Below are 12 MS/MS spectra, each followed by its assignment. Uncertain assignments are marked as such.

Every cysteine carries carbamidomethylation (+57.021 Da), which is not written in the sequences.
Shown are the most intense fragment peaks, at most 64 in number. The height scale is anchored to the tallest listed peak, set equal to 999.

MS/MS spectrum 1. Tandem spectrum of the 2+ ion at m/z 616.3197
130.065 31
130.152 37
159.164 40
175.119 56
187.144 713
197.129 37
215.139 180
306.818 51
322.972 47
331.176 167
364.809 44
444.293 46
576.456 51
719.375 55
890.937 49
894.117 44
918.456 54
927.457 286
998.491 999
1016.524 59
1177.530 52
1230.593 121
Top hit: unidentified
Measured neutral mass: 1230.625 Da

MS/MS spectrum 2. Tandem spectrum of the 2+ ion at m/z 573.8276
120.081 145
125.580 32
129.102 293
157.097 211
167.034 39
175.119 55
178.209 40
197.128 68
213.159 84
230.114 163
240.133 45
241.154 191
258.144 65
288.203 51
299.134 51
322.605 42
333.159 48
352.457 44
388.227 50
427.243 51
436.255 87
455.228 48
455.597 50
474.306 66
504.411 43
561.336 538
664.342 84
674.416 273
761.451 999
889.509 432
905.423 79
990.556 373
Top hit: no confident match
Measured neutral mass: 1145.641 Da

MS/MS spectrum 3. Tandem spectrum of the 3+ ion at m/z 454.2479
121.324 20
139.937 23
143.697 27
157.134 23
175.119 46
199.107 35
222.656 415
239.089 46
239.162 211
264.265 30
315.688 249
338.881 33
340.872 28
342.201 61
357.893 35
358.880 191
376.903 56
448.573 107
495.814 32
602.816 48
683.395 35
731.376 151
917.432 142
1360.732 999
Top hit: RTVTGTDADLRR
Confidence in the match: 0.85
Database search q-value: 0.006
Measured neutral mass: 1359.722 Da
Order taken from the database: T2-D7, A8-D9, L10-R11
Interpreted peaks: 175.119 (y1); 222.656 (y3^2); 315.688 (y5^2); 602.816 (y11^2); 731.376 (b7); 917.432 (b9); 448.573 (parent-NH3^3); 1360.732 (parent)

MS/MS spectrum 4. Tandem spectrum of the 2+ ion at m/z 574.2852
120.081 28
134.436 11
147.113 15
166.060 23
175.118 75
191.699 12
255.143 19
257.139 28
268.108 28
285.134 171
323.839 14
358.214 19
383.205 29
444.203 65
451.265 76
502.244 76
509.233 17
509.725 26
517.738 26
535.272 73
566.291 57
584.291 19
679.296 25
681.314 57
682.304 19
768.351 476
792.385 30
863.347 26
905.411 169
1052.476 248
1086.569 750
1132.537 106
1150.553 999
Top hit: none found
Measured neutral mass: 1146.556 Da

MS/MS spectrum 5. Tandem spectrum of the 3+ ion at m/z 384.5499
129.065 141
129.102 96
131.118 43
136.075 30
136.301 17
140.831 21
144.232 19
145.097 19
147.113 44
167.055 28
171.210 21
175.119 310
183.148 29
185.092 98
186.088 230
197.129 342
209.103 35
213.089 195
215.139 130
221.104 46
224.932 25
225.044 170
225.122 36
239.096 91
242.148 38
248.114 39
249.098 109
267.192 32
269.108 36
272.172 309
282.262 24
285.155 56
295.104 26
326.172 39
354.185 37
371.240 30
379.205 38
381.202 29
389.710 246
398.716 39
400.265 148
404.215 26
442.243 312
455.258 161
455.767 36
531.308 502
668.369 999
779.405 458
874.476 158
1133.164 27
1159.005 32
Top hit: EILQHMKPR
Confidence in the match: 0.99
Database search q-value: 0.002
Measured neutral mass: 1150.628 Da
Order taken from the database: E1-I2
Interpreted peaks: 175.119 (y1); 272.172 (y2); 400.265 (y3); 531.308 (y4); 668.369 (y5); 398.716 (y6^2); 455.258 (y7^2); 326.172 (y5-NH3^2); 779.405 (y6-NH3); 225.122 (b2-H2O); 215.139 (a2); 242.148 (internal LQ); 269.108 (internal HM)

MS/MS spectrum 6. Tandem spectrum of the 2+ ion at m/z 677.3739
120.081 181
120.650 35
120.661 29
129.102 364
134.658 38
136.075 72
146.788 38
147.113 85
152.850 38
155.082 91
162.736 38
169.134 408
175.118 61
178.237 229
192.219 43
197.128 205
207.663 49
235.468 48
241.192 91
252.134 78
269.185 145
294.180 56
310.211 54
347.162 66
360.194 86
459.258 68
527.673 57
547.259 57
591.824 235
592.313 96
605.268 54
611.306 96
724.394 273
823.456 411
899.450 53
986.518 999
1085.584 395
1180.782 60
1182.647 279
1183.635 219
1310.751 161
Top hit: not identified
Measured neutral mass: 1352.733 Da

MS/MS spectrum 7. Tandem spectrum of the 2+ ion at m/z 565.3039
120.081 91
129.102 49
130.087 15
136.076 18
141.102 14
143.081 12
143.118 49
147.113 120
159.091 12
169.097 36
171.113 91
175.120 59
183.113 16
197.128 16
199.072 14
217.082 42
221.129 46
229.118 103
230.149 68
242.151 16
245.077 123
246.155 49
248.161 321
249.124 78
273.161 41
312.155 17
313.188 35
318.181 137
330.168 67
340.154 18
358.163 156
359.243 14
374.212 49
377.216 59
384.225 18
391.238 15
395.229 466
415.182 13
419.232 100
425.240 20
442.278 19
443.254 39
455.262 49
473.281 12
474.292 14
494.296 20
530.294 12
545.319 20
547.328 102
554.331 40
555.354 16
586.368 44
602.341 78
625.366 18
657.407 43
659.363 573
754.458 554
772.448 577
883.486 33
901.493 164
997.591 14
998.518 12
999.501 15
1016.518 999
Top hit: unidentified
Measured neutral mass: 1128.593 Da

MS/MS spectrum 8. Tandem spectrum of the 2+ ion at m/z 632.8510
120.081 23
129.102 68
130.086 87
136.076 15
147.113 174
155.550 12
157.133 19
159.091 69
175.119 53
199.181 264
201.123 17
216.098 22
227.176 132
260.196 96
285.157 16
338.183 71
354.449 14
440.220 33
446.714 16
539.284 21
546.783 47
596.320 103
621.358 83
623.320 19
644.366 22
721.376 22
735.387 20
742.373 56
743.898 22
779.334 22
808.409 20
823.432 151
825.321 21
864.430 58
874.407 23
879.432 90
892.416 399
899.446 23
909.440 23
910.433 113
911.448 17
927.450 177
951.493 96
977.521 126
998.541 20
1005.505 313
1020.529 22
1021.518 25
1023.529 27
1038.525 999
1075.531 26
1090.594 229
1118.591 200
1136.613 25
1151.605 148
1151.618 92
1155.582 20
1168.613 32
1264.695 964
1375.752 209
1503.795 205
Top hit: unknown
Measured neutral mass: 1263.687 Da

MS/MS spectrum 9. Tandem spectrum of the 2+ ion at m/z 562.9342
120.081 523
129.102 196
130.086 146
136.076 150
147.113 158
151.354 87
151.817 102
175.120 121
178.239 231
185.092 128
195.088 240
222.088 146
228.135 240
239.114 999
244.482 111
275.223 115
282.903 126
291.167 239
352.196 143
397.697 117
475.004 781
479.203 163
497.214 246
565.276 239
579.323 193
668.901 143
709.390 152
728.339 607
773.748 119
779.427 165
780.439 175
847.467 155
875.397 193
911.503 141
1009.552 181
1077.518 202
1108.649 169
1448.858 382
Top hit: unknown
Measured neutral mass: 1123.854 Da

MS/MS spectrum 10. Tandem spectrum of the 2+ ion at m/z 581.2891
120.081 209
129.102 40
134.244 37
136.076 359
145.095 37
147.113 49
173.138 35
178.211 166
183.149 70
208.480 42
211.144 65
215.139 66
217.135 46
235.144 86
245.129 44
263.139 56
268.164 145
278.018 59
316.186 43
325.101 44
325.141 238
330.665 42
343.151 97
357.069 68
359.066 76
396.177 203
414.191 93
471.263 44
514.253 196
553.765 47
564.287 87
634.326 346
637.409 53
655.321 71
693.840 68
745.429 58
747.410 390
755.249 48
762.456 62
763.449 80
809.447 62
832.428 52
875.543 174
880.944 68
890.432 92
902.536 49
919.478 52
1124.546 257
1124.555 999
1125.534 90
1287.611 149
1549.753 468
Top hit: no confident match
Measured neutral mass: 1160.564 Da

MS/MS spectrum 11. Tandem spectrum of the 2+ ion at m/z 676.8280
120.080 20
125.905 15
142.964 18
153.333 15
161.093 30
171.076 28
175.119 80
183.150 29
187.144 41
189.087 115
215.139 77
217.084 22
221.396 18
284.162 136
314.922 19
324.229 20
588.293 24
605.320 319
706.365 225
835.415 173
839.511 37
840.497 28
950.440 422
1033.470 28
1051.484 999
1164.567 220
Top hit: STITDETPWFR
Confidence in the match: 0.98
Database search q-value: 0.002
Measured neutral mass: 1351.641 Da
Order taken from the database: S1-T2, P8-F10
Interpreted peaks: 175.119 (y1); 605.320 (y4); 706.365 (y5); 835.415 (y6); 950.440 (y7); 1051.484 (y8); 1164.567 (y9); 189.087 (b2); 588.293 (y4-NH3); 1033.470 (y8-H2O); 171.076 (b2-H2O); 284.162 (b3-H2O); 161.093 (a2); 187.144 (internal TI-CO); 215.139 (internal TI); 120.080 (Imm-F)

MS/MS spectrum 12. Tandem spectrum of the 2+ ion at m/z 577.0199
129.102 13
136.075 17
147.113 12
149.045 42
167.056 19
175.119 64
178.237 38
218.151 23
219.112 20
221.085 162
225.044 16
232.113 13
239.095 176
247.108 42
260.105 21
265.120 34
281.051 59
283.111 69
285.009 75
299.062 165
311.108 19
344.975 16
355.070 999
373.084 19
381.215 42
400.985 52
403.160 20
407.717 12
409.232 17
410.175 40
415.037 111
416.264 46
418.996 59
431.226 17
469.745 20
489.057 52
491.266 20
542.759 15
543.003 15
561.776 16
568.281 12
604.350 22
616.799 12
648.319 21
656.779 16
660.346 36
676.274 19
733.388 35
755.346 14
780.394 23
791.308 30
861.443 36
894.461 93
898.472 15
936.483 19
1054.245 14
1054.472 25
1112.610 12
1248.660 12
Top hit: not identified
Measured neutral mass: 1152.025 Da

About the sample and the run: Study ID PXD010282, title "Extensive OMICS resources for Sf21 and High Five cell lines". Organisms in this study: Spodoptera frugiperda and Trichoplusia ni. Digestion: trypsin. These are deconvoluted peaks, so an ion of higher charge, the precursor included, can appear at its 1+ m/z.